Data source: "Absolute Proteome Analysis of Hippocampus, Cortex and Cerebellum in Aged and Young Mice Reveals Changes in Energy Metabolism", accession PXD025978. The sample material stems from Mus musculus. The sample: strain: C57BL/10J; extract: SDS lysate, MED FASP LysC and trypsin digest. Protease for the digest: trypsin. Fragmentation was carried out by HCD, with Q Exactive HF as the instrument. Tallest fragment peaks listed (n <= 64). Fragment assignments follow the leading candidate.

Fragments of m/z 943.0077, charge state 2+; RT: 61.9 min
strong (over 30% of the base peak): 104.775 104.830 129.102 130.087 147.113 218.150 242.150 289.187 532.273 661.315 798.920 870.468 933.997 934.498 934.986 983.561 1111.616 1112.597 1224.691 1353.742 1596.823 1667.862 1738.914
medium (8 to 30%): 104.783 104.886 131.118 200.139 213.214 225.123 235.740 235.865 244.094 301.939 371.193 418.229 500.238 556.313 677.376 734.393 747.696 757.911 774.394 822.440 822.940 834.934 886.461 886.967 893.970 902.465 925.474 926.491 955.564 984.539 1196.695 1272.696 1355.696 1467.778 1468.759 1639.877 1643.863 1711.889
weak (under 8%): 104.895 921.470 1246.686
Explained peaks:
147.113 → y1
218.150 → y2
289.187 → y3
418.229 → y4
532.273 → y5
661.315 → y6
774.394 → y7
902.465 → y8
1272.696 → y11
757.911 → y13++
1643.863 → y14
822.440 → y14++
886.461 → y15++
242.150 → b2
371.193 → b3
500.238 → b4
870.468 → b7
983.561 → b8
1111.616 → b9
556.313 → b9++
1224.691 → b10
1353.742 → b11
677.376 → b11++
1467.778 → b12
734.393 → b12++
1596.823 → b13
798.920 → b13++
1667.862 → b14
1738.914 → b15
129.102 → y1-H2O
130.087 → y1-NH3
200.139 → y2-H2O
225.123 → b2-NH3
955.564 → a8
1196.695 → a10
1639.877 → a14
933.997 → prec-H2O++
934.498 → prec-NH3++
244.094 → internal EN
822.940 → y14++ isotope
886.967 → y15++ isotope
Peptide call: IQEELTRLQIENEAAK
Assignment confidence: 0.99
Modifications: none
Monoisotopic mass: 1883.9953 Da
Mass error: +3.0 ppm
Matched intensity: 77%
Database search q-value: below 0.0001
Precursor neutral mass: 1884.001 Da